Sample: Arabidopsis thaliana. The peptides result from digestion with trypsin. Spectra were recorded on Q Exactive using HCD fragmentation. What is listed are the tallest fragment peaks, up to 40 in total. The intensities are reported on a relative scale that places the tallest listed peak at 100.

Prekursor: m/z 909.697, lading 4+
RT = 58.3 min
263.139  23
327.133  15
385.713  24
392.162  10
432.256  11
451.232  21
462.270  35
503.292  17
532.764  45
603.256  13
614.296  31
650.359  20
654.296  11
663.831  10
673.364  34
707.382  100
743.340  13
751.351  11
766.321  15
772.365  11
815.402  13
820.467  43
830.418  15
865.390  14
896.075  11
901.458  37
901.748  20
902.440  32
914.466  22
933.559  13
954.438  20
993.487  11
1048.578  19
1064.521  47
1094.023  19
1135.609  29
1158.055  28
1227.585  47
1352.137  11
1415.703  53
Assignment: SEQRSQVVKEGYTIHGNTGDQWSDLLGFAVASR [90%]
PTMs: none
Monoisotopic mass: 3634.7764 Da
Matched intensity: 39%
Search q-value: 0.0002
Stretches of unproven order: S1-V7, K9-D20, V30-R33
Peak assignments:
263.139  23 [none]
327.133  15 [b3-H2O]
385.713  24 [none]
392.162  10 [none]
432.256  11 [y4]
451.232  21 [none]
462.270  35 [none]
503.292  17 [y5]
532.764  45 [none]
603.256  13 [none]
614.296  31 [none]
650.359  20 [y6]
654.296  11 [none]
663.831  10 [none]
673.364  34 [none]
707.382  100 [y7]
743.340  13 [none]
751.351  11 [none]
766.321  15 [none]
772.365  11 [b21³⁺]
815.402  13 [b7]
820.467  43 [y8]
830.418  15 [none]
865.390  14 [none]
896.075  11 [none]
901.458  37 [none]
901.748  20 [b24³⁺]
902.440  32 [none]
914.466  22 [b8]
933.559  13 [y9]
954.438  20 [none]
993.487  11 [none]
1048.578  19 [y10]
1064.521  47 [none]
1094.023  19 [b20²⁺]
1135.609  29 [y11]
1158.055  28 [b21²⁺]
1227.585  47 [none]
1352.137  11 [none]
1415.703  53 [none]